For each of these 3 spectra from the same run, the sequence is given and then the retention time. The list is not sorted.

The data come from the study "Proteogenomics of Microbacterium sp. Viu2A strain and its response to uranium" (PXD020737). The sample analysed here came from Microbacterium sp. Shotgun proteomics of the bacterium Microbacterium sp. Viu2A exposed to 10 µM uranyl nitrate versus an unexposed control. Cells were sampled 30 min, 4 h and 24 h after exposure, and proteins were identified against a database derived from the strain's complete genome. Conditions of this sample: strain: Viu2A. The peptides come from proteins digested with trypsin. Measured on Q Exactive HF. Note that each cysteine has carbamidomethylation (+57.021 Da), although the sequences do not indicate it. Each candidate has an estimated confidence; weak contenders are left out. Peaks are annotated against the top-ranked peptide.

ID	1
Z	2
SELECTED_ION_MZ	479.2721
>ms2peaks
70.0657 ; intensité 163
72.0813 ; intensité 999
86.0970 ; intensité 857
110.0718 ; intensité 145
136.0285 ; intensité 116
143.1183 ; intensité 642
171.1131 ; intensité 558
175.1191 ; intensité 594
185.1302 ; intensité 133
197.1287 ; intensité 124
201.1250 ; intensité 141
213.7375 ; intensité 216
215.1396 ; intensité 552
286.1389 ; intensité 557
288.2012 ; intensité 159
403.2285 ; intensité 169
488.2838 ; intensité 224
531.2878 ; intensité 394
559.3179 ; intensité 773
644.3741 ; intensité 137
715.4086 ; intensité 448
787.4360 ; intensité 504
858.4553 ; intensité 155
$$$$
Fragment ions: 175.1191 y1 +R, 288.2012 y2 +L, 488.2838 y4 +AE, 559.3179 y5 +A, 787.4360 y7 +DL, 858.4553 y8 +A, 171.1131 b2 +VA, 286.1389 b3 +D, 143.1183 a2, 185.1302 int. LA, 72.0813 imm. V, 86.0970 imm. L/I
Possible peptides:
#1 VADLAAELR, probability 99%
RT (min): 58.2

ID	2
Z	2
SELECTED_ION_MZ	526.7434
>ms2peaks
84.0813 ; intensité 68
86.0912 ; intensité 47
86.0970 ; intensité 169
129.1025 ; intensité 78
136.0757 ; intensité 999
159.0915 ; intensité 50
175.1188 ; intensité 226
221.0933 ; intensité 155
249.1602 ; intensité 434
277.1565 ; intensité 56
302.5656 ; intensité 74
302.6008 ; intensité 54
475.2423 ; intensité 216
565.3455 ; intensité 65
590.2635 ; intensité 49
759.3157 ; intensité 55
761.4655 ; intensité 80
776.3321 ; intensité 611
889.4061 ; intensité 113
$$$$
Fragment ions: 175.1188 y1 +R, 475.2423 y3 +HY, 590.2635 y4 +D, 776.3321 y6 +GE, 889.4061 y7 +L, 277.1565 b2 +YL, 759.3157 y6-NH3, 249.1602 a2, 86.0970 imm. L/I, 136.0757 imm. Y
Possible peptides:
#1 YLGEDHYR, probability 99%
RT (min): 27.1

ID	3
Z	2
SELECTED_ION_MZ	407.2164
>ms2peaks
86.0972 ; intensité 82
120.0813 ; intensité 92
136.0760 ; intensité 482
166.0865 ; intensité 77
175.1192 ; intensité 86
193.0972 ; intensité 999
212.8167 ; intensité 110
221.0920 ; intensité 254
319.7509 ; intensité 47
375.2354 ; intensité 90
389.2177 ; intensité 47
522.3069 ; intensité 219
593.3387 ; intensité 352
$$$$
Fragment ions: 175.1192 y1 +R, 375.2354 y3 +SL, 522.3069 y4 +F, 593.3387 y5 +A, 221.0920 b2 +GY, 193.0972 a2, 86.0972 imm. L/I, 120.0813 imm. F, 136.0760 imm. Y
Possible peptides:
#1 GYAFSLR, probability 99%
RT (min): 60.3